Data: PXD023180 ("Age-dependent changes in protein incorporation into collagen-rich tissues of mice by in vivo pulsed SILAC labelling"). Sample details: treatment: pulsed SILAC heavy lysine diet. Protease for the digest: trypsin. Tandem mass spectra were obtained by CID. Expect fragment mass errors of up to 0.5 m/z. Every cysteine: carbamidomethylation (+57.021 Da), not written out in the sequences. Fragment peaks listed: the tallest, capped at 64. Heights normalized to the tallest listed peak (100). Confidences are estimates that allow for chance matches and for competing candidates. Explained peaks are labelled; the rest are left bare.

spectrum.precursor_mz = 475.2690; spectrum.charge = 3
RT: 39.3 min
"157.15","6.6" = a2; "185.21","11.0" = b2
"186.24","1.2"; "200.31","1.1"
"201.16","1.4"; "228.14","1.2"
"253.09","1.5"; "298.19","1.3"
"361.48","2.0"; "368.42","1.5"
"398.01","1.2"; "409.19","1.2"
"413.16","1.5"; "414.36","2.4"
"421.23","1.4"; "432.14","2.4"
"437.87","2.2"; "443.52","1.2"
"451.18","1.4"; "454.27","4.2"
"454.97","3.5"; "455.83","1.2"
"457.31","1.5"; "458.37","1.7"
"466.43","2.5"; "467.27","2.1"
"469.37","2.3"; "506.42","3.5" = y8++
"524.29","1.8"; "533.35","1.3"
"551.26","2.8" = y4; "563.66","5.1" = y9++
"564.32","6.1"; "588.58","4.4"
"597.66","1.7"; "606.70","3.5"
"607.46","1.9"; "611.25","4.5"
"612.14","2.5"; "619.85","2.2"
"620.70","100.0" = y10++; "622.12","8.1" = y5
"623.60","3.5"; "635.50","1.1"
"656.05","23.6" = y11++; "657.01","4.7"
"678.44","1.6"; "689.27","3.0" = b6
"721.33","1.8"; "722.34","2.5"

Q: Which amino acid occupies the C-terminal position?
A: Residue: lysine (K).

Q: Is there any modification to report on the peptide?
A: Yes. To be listed: oxidation on M5, a heavy SILAC label on K11 and a heavy SILAC label on K12.

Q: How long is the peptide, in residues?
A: Length: 12 residues.

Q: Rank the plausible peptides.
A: LALDM[+15.9949]EIATYK[+6.0201]K[+6.0201] - 99%